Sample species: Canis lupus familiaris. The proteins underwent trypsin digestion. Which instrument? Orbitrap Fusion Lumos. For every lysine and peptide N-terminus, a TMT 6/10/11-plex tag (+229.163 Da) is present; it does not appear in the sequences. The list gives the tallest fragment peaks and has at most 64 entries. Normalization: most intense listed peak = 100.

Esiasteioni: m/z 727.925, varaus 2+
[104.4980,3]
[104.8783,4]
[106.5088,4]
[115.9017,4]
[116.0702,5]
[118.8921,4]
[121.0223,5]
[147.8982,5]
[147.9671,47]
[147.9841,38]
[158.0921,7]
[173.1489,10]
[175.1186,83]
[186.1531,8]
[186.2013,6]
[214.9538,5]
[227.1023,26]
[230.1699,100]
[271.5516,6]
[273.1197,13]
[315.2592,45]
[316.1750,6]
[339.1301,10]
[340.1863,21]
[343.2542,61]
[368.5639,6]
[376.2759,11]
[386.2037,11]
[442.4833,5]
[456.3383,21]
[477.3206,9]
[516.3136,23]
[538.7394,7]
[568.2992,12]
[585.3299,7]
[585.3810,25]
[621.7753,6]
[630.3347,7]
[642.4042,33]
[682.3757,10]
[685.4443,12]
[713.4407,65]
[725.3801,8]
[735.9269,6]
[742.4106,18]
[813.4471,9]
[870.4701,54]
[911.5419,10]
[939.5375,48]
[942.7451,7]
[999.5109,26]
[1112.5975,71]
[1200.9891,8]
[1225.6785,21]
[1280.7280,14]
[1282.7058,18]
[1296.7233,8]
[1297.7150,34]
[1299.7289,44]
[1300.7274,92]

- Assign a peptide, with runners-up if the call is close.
  #1 ILEGAPEILDR (confidence 99%)

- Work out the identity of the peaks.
  230.1699 -> whole tag, 175.1186 -> y1, 1112.5975 -> y10, 713.4407 -> b5, 343.2542 -> b1, 870.4701 -> y8, 939.5375 -> b7, 315.2592 -> a1, 642.4042 -> b4, 227.1023 -> PE internal, 999.5109 -> y9, 585.3810 -> b3, 516.3136 -> y4, 340.1863 -> PEI internal, 456.3383 -> b2, 742.4106 -> y6, 1280.7280 -> b10, 273.1197 -> y2-NH3, 568.2992 -> PEILD internal, 685.4443 -> a5, 386.2037 -> y3-NH3, 911.5419 -> a7, 813.4471 -> y7, 725.3801 -> y6-NH3, 158.0921 -> y1-NH3

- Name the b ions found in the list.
  b1, b2, b3, b4, b5, b7 and b10.